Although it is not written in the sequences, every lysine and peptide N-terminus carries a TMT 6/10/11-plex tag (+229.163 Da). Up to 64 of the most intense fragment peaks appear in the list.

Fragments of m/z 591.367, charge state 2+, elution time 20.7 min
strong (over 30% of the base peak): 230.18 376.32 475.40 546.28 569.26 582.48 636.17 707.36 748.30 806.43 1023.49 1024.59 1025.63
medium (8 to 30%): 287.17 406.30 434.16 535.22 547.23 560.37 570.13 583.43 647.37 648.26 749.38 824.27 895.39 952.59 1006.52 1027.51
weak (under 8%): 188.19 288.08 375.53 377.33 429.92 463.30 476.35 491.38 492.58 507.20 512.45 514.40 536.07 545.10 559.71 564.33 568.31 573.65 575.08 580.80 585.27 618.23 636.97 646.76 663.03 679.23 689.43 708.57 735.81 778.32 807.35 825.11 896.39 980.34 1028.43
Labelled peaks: 376.32 y1 +K | 475.40 y2 +V | 546.28 y3 +A | 647.37 y4 +T | 748.30 y5 +T | 895.39 y6 +F | 287.17 b1 +G | 434.16 b2 +F | 535.22 b3 +T | 636.17 b4 +T | 707.36 b5 +A | 806.43 b6 +V | 618.23 b4-H2O | 689.43 b5-H2O | 406.30 a2 | 507.20 a3 | 582.48 precursor-H2O²⁺ | 377.33 y1 13C | 476.35 y2 13C | 536.07 b3 13C | 547.23 y3 13C | 636.97 b4 13C | 648.26 y4 13C | 749.38 y5 13C | 807.35 b6 13C | 896.39 y6 13C
What it could be:
#1 GFTTAVK, 0.99
Mods: only the fixed ones | Calculated monoisotopic mass: 1180.7222 Da | Share of listed intensity explained: 51% | Bonds covered: 6 of 6 | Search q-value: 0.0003 | Observed mass: 1180.719 Da

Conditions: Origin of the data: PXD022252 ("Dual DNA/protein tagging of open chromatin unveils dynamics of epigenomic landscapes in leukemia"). organism=Homo sapiens. Sample conditions: material: nuclear lysate; extract: streptavidin enrichment of biotin-tagged chromatin proteins. Enzyme used for proteolysis: trypsin. Peptides were fragmented with CID and the spectra were recorded on LTQ Orbitrap. Fragments were measured at unit resolution, so match them within 0.5 m/z.